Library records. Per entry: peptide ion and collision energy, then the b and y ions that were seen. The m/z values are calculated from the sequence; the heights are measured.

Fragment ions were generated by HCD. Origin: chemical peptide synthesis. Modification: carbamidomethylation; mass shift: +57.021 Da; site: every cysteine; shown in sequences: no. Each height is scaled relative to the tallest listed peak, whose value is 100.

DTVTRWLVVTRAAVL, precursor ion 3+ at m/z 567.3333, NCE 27
132.102,40 [y1]
217.082,20 [b2]
231.170,13 [y2]
316.150,2 [b3]
365.235,5 [y7²⁺]
380.193,7 [b6²⁺]
436.735,11 [b7²⁺]
486.269,8 [b8²⁺]
529.346,6 [y5]
573.299,9 [b5]
630.393,34 [y6]
642.401,4 [y11²⁺]
664.378,5 [b11²⁺]
692.925,51 [y12²⁺]
699.896,6 [b12²⁺]
729.462,71 [y7]
735.415,64 [b13²⁺]
742.459,78 [y13²⁺]
759.378,23 [b6]
784.949,100 [b14²⁺]
792.983,5 [y14²⁺]
828.530,41 [y8]
872.462,31 [b7]
941.614,3 [y9]
971.531,17 [b8]
1070.599,1 [b9]

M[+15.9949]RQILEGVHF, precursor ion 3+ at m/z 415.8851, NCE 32
166.086,5 [y1]
216.605,15 [b3²⁺]
273.147,2 [b4²⁺]
303.145,93 [y2]
304.144,26 [b2]
351.184,2 [y6²⁺]
402.214,5 [y3]
432.202,79 [b3]
459.235,27 [y4]
545.286,100 [b4]
588.278,36 [y5]
658.370,9 [b5]
701.362,12 [y6]

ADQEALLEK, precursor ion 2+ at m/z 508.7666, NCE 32
147.113,41 [y1]
187.071,66 [b2]
276.155,58 [y2]
287.184,1 [y5²⁺]
315.130,20 [b3]
389.239,78 [y3]
415.735,8 [y7²⁺]
444.173,12 [b4]
473.248,3 [y8²⁺]
502.324,50 [y4]
515.210,4 [b5]
573.361,95 [y5]
628.294,3 [b6]
702.403,100 [y6]
741.378,2 [b7]
830.462,49 [y7]
945.489,22 [y8]

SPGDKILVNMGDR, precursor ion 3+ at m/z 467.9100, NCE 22
175.119,9 [y1]
185.092,22 [b2]
239.608,4 [y4²⁺]
242.114,3 [b3]
290.146,3 [y2]
296.629,18 [y5²⁺]
346.163,9 [y6²⁺]
347.167,63 [y3]
356.205,16 [b7²⁺]
357.140,3 [b4]
402.705,1 [y7²⁺]
405.740,21 [b8²⁺]
462.761,19 [b9²⁺]
478.208,51 [y4]
485.235,4 [b5]
523.295,6 [y9²⁺]
528.281,4 [b10²⁺]
580.808,7 [y10²⁺]
592.251,91 [y5]
598.320,13 [b6]
609.319,100 [y11²⁺]
657.845,12 [y12²⁺]
691.319,16 [y6]
711.404,36 [b7]
804.403,6 [y7]
810.472,15 [b8]
917.487,3 [y8]
924.515,9 [b9]

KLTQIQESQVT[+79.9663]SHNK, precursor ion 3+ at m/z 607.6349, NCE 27
147.113,37 [y1]
242.186,23 [b2]
261.156,50 [y2]
333.634,8 [y5²⁺]
343.234,9 [b3]
356.721,31 [b6²⁺]
383.168,13 [y6²⁺]
398.215,34 [y3]
421.243,33 [b7²⁺]
464.759,21 [b8²⁺]
471.293,37 [b4]
485.247,50 [y4]
490.714,36 [y8²⁺]
528.788,36 [b9²⁺]
555.235,13 [y9²⁺]
578.322,10 [b10²⁺]
584.377,100 [b5]
619.264,13 [y10²⁺]
666.261,53 [y5]
675.806,17 [y11²⁺]
712.435,67 [b6]
739.835,10 [y12²⁺]
765.329,48 [y6]
790.359,70 [y13²⁺]
837.896,12 [b14²⁺]
841.478,71 [b7]
846.901,48 [y14²⁺]
928.510,37 [b8]
980.420,52 [y8]
1056.568,64 [b9]
1109.462,13 [y9]

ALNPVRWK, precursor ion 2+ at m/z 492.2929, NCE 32
147.113,3 [y1]
185.128,37 [b2]
299.171,8 [b3]
333.192,3 [y2]
343.211,31 [y5²⁺]
400.232,26 [y6²⁺]
456.774,4 [y7²⁺]
489.293,5 [y3]
588.362,7 [y4]
651.394,3 [b6]
685.414,100 [y5]
799.457,51 [y6]

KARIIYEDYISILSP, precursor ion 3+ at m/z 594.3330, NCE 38
116.071,100 [y1]
203.103,50 [y2]
356.240,2 [b3]
437.761,2 [b7²⁺]
469.325,1 [b4]
495.274,21 [b8²⁺]
576.806,20 [b9²⁺]
582.409,8 [b5]
633.348,5 [b10²⁺]
676.864,7 [b11²⁺]
745.472,3 [b6]
874.515,6 [b7]
989.541,21 [b8]
1152.605,13 [b9]
1265.689,2 [b10]
1352.721,3 [b11]

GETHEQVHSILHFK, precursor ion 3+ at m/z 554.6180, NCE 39
147.113,100 [y1]
187.071,54 [b2]
294.181,72 [y2]
425.178,14 [b4]
431.240,50 [y3]
441.253,10 [y7²⁺]
459.707,17 [b8²⁺]
503.223,62 [b9²⁺]
544.324,13 [y4]
554.221,34 [b5]
682.279,47 [b6]
744.440,31 [y6]
781.348,16 [b7]

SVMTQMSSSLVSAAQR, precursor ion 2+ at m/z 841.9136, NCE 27
175.119,12 [y1]
187.108,25 [b2]
303.178,13 [y2]
318.148,16 [b3]
374.215,12 [y3]
419.196,10 [b4]
445.252,11 [y4]
532.284,57 [y5]
547.254,12 [b5]
631.352,40 [y6]
678.295,18 [b6]
744.436,21 [y7]
831.468,22 [y8]
918.500,46 [y9]
1005.532,100 [y10]
1136.573,96 [y11]
1264.631,31 [y12]
1365.679,21 [y13]
1496.720,15 [y14]

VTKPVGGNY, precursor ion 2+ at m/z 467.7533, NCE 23
182.081,38 [y1]
201.123,49 [b2]
296.124,10 [y2]
329.218,9 [b3]
353.146,3 [y3]
367.695,1 [y7²⁺]
377.216,11 [b8²⁺]
410.167,8 [y4]
418.219,5 [y8²⁺]
509.235,2 [y5]
525.340,13 [b5]
582.361,4 [b6]
606.288,48 [y6]
639.382,11 [b7]
734.383,100 [y7]
753.425,46 [b8]
835.431,71 [y8]